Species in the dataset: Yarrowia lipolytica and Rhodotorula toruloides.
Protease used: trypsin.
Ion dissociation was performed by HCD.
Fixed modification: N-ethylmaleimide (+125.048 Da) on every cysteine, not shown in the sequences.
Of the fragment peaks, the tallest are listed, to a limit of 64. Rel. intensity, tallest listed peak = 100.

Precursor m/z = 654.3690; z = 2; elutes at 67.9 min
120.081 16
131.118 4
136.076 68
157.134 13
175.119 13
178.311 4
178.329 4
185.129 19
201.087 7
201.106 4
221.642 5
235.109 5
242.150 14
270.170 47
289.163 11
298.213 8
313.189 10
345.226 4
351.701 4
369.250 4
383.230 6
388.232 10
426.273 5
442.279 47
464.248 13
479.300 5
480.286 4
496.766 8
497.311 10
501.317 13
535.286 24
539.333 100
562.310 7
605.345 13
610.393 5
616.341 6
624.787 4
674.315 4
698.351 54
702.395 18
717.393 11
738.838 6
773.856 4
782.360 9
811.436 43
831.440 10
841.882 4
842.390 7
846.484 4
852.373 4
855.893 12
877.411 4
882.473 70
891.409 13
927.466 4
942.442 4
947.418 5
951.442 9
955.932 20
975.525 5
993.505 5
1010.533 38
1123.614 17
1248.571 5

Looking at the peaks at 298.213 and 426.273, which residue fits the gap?
The gap is 128.060, which matches glutamine (Q), residue mass 128.059.

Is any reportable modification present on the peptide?
No modification to report.

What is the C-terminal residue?
Arginine [R].

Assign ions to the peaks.
136.076 is imm Y, 157.134 is a2, 175.119 is y1, 185.129 is b2, 235.109 is int(YA), 242.150 is int(LQ), 298.213 is b3, 313.189 is int(LQA), 426.273 is b4, 464.248 is y4, 479.300 is b5-H2O, 480.286 is b5-NH3, 496.766 is y9-H2O^2, 497.311 is b5, 535.286 is y5, 562.310 is y10^2, 610.393 is b6, 698.351 is y6, 811.436 is y7, 882.473 is y8, 993.505 is y9-NH3, 1010.533 is y9, 1123.614 is y10

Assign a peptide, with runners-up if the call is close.
ALLQALYASTTR (almost certain, 99%)

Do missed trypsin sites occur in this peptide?
None.

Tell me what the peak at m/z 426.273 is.
The ion b4 gives the peak at m/z 426.273; it corresponds to the first 4 residues (ALLQ), charge 1+.

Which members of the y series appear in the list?
y1, y4, y5, y6, y7, y8, y9 and y10.